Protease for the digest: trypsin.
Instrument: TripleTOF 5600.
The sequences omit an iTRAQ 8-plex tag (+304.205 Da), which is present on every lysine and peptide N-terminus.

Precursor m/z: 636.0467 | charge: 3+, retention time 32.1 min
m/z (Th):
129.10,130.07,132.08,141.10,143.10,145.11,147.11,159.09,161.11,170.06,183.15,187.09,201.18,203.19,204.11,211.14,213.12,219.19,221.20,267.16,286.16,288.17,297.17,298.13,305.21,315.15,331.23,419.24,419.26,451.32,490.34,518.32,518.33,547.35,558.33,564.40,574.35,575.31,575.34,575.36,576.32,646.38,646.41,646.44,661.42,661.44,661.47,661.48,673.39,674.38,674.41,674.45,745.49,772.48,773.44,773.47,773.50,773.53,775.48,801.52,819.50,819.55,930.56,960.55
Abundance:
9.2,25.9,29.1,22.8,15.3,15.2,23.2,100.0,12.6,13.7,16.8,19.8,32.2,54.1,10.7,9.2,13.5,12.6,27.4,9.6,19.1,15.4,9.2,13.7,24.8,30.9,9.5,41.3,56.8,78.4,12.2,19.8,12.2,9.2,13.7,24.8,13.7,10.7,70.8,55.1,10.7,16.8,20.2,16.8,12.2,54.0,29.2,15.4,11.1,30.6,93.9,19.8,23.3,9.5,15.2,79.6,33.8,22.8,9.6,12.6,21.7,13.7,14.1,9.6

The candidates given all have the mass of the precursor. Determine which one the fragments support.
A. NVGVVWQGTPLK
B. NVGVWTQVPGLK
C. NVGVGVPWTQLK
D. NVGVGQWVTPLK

Result: A, NVGVVWQGTPLK. Tally of matched b and y ions: 10 for A, 6 for B, 6 for C and 8 for D.

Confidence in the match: high, 99%
Fragment annotation: 451.32 y(1), 564.40 y(2), 661.47 y(3), 331.23 y(3)++, 819.55 y(5), 419.26 b(1), 518.33 b(2), 575.34 b(3), 674.41 b(4), 773.47 b(5), 745.49 y(4)-NH3, 801.52 y(5)-H2O, 930.56 y(6)-NH3, 558.33 b(3)-NH3, 490.34 a(2), 547.35 a(3), 646.41 a(4), 183.15 PL-CO internal, 211.14 PL internal, 286.16 VW internal, 315.15 WQ internal, 159.09 imm W, 305.21 intact tag